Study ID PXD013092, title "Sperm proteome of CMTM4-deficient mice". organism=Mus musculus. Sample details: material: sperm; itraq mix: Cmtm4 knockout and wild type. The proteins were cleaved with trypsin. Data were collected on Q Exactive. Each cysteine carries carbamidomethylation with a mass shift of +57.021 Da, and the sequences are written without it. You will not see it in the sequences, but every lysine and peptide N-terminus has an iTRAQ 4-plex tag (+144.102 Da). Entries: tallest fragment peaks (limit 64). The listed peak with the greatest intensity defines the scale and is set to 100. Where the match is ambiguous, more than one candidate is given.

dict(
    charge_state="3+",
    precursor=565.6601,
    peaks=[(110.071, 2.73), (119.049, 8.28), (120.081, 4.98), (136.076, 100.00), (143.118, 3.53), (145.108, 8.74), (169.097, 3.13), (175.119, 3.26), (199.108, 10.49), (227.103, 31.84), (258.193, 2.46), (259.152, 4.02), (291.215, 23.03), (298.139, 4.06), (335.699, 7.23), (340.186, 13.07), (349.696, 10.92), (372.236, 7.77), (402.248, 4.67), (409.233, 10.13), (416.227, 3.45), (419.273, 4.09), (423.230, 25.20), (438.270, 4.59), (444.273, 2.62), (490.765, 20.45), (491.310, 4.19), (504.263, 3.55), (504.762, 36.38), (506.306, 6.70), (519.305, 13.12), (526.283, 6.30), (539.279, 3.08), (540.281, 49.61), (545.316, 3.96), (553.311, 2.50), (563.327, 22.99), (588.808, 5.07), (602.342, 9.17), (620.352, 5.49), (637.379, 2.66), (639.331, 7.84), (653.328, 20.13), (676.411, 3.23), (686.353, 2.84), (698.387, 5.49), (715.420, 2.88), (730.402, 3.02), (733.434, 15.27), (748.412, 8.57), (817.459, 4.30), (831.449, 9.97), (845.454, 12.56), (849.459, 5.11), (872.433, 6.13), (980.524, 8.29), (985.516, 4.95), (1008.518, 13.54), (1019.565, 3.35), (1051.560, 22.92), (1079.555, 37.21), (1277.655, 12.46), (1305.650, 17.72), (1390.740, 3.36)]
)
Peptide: NLFTQTLGLGSQK (confident, 99%)
Mods: only the fixed ones
Chemical formula: C70[13C]6H127N19[15N]2O22
Calculated monoisotopic mass: 1693.9607 Da
Precursor mass error: -1.3 ppm
Cleavages seen: 12 of 12
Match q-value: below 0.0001
Organism: Mus musculus
Residues whose order the peaks leave open: none
Fragment matches: 120.081 is imm. F; 145.108 is intact tag; 259.152 is b1; 291.215 is y1; 372.236 is b2; 402.248 is y2-NH3; 419.273 is y2; 491.310 is a3; 506.306 is y3; 519.305 is b3; 545.316 is y4-H2O; 563.327 is y4; 602.342 is b4-H2O; 620.352 is b4; 676.411 is y5; 715.420 is y6-H2O; 730.402 is b5-H2O; 733.434 is y6; 748.412 is b5; 831.449 is b6-H2O; 849.459 is b6; 1019.565 is b8